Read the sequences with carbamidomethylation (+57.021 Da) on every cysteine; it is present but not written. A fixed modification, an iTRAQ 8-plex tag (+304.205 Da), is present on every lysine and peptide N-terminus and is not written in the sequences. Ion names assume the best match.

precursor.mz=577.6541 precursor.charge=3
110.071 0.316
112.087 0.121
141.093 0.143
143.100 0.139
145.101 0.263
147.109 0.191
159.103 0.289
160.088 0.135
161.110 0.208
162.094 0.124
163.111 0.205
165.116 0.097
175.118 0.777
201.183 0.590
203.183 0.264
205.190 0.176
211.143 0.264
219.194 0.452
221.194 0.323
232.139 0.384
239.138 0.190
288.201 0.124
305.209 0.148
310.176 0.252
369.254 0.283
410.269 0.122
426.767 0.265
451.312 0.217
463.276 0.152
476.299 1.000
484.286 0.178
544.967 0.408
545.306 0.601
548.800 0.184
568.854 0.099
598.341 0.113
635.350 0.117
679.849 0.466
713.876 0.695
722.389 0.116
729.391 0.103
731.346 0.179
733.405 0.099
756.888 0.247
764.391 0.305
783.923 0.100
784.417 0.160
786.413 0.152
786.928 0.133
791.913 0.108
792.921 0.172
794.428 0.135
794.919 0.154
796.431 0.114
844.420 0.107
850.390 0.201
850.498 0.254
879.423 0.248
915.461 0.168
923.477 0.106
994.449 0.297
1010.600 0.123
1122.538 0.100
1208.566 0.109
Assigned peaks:
175.12 → y1
679.85 → b6^2
764.39 → y6
994.45 → y8
369.25 → b1^2
426.77 → b2^2
879.42 → y7
548.80 → b4^2
484.29 → b3^2
305.21 → cleaved tag
112.09 → Imm-R-NH3
635.35 → y5
598.34 → b5^2
729.39 → b7^2
Best candidate: KDDEVM(+31.99)VVR
Assignment confidence: 0.90
Mods: dioxidation on M6
Chemical formula: C59[13C]14H127N19[15N]2O24S
Calculated mass: 1729.9494 Da
Backbone bonds with an ion: 8 of 8
Protein: KOW domain-containing protein (PTTT1_LOCUS48903, A0A8J9TMB3)
Taxon: Phaeodactylum tricornutum
Order not shown by the fragments: none

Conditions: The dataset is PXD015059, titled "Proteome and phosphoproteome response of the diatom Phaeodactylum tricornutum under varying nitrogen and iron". Sample species: Phaeodactylum tricornutum. The sample: material: cells. For digestion, trypsin was used. The measurements were made on LTQ Orbitrap Velos.